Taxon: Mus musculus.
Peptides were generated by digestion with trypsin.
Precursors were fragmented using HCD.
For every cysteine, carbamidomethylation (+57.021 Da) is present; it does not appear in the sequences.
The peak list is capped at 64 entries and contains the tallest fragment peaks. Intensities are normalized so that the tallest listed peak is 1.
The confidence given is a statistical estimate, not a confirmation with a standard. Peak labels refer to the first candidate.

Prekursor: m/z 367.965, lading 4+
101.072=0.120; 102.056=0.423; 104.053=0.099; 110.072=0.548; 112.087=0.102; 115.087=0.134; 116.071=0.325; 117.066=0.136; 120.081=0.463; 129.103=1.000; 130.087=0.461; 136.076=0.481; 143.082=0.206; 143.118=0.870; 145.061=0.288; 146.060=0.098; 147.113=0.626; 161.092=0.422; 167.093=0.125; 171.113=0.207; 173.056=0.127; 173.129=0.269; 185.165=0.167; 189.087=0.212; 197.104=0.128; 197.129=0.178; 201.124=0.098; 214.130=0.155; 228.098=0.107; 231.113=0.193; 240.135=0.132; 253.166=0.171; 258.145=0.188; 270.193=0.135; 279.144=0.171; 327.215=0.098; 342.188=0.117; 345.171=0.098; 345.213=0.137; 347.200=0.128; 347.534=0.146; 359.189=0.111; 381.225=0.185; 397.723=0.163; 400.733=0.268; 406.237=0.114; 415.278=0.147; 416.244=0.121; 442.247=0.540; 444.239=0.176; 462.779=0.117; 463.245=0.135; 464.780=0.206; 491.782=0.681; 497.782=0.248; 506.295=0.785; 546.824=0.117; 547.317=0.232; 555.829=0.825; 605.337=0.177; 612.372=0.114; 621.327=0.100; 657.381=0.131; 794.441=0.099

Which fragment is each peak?
147.113 = y1 +K, 406.237 = y7++, 462.779 = y8++ +L, 506.295 = y9++ +S, 555.829 = y10++ +V, 612.372 = y11++ +L, 189.087 = b2 +TS, 359.189 = b4 +GL, 129.103 = y1-H2O, 130.087 = y1-NH3, 201.124 = y2-NH3, 258.145 = y3-NH3, 657.381 = y6-NH3, 794.441 = y7-NH3, 397.723 = y7-NH3++, 497.782 = y9-NH3++, 546.824 = y10-H2O++, 547.317 = y10-NH3++, 228.098 = b3-H2O, 161.092 = a2, 110.072 = imm H, 112.087 = imm R-NH3

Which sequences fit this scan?
TSGLVSLHSRRGAK, 99%

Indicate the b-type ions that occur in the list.
b2 and b4.